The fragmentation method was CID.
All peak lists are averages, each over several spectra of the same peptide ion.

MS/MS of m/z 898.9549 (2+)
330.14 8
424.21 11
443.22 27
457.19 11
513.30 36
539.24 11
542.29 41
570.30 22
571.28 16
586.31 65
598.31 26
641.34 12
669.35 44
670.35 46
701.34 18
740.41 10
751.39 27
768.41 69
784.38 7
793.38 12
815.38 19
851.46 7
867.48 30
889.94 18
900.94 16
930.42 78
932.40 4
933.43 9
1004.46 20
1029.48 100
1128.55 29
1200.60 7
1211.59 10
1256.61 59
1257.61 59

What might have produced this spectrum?
LVNDVGAVVN(deam)NDPEVNK (prob. 0.90) / LVNDVGAVVNN(deam)DPEVNK (prob. 0.05)
The fragments leave the site open.

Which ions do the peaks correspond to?
mz,ion
424.21,b4-18
457.19,y8-17^2
586.31,y5
598.31,b6
641.34,a7
669.35,b7
701.34,y6
740.41,a8
751.39,b8-17
768.41,b8
815.38,y7
867.48,b9
889.94,p-18^2
930.42,y8
1029.48,y9
1128.55,y10
1211.59,b12
1256.61,y12
1257.61,y12+i